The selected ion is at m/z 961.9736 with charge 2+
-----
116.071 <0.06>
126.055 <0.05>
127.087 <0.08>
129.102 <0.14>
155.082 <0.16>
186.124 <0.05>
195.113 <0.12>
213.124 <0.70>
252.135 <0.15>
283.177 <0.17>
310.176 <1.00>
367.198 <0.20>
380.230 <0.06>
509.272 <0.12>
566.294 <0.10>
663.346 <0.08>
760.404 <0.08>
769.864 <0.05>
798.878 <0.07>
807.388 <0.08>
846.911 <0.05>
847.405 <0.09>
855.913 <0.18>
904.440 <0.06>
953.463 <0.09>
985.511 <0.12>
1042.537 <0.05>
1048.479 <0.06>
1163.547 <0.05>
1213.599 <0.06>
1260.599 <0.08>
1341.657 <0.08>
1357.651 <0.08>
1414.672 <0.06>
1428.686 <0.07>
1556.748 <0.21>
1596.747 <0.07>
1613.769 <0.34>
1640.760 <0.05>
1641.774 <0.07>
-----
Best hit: PGKPEGPPPQGGNQSQGPPP - 99%
PTMs: none
Formula: C83H127N25O28
Precursor error: +2.3 ppm
Cleavages seen: 16 of 19
Protein match: Basic salivary proline-rich protein 3 (PRB3, Q04118)
Precursor neutral mass: 1921.933 Da
Residues the ladder does not order: P1-G2, P9-Q10, G12-N13
Ion assignments:
-----
116.071 <0.06> [y1]
126.055 <0.05> [?]
127.087 <0.08> [a2]
129.102 <0.14> [?]
155.082 <0.16> [b2]
186.124 <0.05> [internal-GK]
195.113 <0.12> [y2-H2O]
213.124 <0.70> [y2]
252.135 <0.15> [internal-GPP]
283.177 <0.17> [b3]
310.176 <1.00> [y3]
367.198 <0.20> [y4]
380.230 <0.06> [b4]
509.272 <0.12> [b5]
566.294 <0.10> [b6]
663.346 <0.08> [b7]
760.404 <0.08> [b8]
769.864 <0.05> [?]
798.878 <0.07> [b17-NH3^2]
807.388 <0.08> [b17^2]
846.911 <0.05> [b18-H2O^2]
847.405 <0.09> [b18-NH3^2]
855.913 <0.18> [b18^2]
904.440 <0.06> [b19^2]
953.463 <0.09> [p-NH3^2]
985.511 <0.12> [b10]
1042.537 <0.05> [b11]
1048.479 <0.06> [y11-H2O]
1163.547 <0.05> [y12]
1213.599 <0.06> [b13]
1260.599 <0.08> [y13]
1341.657 <0.08> [b14]
1357.651 <0.08> [y14]
1414.672 <0.06> [y15]
1428.686 <0.07> [b15]
1556.748 <0.21> [b16]
1596.747 <0.07> [b17-NH3]
1613.769 <0.34> [b17]
1640.760 <0.05> [y17]
1641.774 <0.07> [y17+i]
-----

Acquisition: The sample analysed here came from Homo sapiens. Experimental condition: material: stimulated saliva; extract: LysC and trypsin digest; method: nano-LC C18 reversed phase, Q Exactive HF, top12 DDA HCD. The technique used to fragment the peptides was HCD.